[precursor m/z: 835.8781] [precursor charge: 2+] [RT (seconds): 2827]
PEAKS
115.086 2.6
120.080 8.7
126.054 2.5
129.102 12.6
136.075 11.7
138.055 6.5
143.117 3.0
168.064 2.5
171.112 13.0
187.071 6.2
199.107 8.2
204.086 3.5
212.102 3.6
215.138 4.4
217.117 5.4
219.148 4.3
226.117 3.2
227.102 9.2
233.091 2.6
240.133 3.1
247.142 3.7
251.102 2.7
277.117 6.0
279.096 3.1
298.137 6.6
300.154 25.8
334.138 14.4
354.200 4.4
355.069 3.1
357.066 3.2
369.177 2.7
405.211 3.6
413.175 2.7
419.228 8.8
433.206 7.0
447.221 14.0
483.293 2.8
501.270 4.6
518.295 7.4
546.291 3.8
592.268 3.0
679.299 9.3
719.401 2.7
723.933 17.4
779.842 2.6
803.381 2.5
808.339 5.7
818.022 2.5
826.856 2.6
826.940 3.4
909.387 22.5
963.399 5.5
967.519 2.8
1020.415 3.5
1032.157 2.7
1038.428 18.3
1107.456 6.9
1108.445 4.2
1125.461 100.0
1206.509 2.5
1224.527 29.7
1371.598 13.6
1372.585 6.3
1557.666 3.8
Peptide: LGEFVSETESRGSESG (almost certain)
Modified residues: none
Elemental formula: C68H107N19O30
Precursor mass error: -0.9 ppm
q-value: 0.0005
Protein match: Fibrinogen alpha chain (FGA, P02671)
Position in protein: 537-552
Fragment assignments: imm(F) (120.080); a2 (143.117); b2 (171.112); internal GE (187.071); internal FV-CO (219.148); internal FV (247.142); internal EF (277.117); b3 (300.154); internal GEF (334.138); a4 (419.228); internal GEFV (433.206); b4 (447.221); a5 (518.295); b5 (546.291); y6 (592.268); y7 (679.299); y8 (808.339); y9 (909.387); y10-H2O (1020.415); y10 (1038.428); y11-H2O (1107.456); y11 (1125.461); y12-H2O (1206.509); y12 (1224.527); y13 (1371.598); y15 (1557.666)

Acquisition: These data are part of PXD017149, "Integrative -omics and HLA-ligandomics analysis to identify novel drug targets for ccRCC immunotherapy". The sample originates from Homo sapiens. The sample: material: tumor tissue; clinical group: clear cell renal cell carcinoma; extract: HLA class II peptides (Tü39 and L243 immunoprecipitation). No protease digestion was performed before the peptides were measured. The measurements used LTQ Orbitrap as the mass spectrometer and HCD for fragmentation.